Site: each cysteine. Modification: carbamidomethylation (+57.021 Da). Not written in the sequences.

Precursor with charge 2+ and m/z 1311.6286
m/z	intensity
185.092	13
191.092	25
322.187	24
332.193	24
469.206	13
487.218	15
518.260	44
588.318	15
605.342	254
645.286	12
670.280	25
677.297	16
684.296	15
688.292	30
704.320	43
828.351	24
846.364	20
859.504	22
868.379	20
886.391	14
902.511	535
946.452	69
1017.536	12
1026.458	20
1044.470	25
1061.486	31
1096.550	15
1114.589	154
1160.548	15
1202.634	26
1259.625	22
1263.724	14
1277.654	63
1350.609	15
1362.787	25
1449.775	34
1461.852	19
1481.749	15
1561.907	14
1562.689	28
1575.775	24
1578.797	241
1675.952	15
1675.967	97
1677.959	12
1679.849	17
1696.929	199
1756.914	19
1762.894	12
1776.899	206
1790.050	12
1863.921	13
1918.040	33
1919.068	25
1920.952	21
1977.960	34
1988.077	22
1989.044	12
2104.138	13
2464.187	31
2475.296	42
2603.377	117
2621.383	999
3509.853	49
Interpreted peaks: 902.511 is y8; 605.342 is y5; 1578.797 is y14; 1776.899 is y16; 1114.589 is y10; 1277.654 is y11; 1977.960 is y19; 2464.187 is y25; 1044.470 is b13; 828.351 is b11-H2O; 1920.952 is y18; 846.364 is b11; 1026.458 is b13-H2O; 1679.849 is y15; 677.297 is internal PGFYPD; 684.296 is b9-H2O; 487.218 is b6; 588.318 is y5-NH3; 1481.749 is y13; 1863.921 is y17; 469.206 is b6-H2O; 185.092 is internal PS; 1017.536 is y9; 645.286 is b8
Suggested sequence: SAPSSGSAGGSPTPGFYPDPSIPGYIR
Certainty: 99%
Mods: none; Chemical formula: C117H172N30O39; Calculated monoisotopic mass: 2621.2398 Da; Precursor error: +1.1 ppm; Share of listed intensity explained: 44%; Bonds covered: 14 of 26

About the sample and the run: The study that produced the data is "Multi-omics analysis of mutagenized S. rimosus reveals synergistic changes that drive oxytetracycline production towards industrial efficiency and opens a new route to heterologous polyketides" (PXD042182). The sample originates from Streptomyces rimosus subsp. rimosus. Recorded for this sample: material: cells. Digestion was done with trypsin. Source instrument: Q Exactive HF. Where isotope peaks gave a fragment's charge, it was converted to its singly charged m/z.